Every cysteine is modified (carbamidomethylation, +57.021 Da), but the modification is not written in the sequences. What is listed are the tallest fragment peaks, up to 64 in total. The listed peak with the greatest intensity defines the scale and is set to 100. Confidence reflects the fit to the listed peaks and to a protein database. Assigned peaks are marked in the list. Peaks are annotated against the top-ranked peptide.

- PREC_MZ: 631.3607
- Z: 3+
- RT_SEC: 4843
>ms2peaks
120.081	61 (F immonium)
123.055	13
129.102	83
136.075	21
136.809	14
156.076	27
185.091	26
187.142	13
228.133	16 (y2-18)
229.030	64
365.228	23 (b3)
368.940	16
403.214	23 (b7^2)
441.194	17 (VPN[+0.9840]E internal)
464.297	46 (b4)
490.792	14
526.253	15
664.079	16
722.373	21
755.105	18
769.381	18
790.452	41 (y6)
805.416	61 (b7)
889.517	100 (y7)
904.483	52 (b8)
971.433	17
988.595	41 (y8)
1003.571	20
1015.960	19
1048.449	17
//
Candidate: KHVVPN[+0.9840]EVVVQRLFQV (prob. 85%)
Modified residues: deamidation on N6
Theoretical neutral mass: 1891.0680 Da
Precursor error: -4.1 ppm
Matched intensity: 52%
Cleavages seen: 6 of 15
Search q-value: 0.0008

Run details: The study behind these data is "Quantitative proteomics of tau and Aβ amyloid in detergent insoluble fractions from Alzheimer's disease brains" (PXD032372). The sample material stems from Homo sapiens. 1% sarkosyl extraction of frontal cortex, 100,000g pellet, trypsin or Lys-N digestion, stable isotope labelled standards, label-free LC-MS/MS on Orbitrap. Experimental condition: material: frontal cortex; clinical group: Alzheimer's disease. Proteins were digested with Lys-N. Setup: Orbitrap Eclipse, HCD.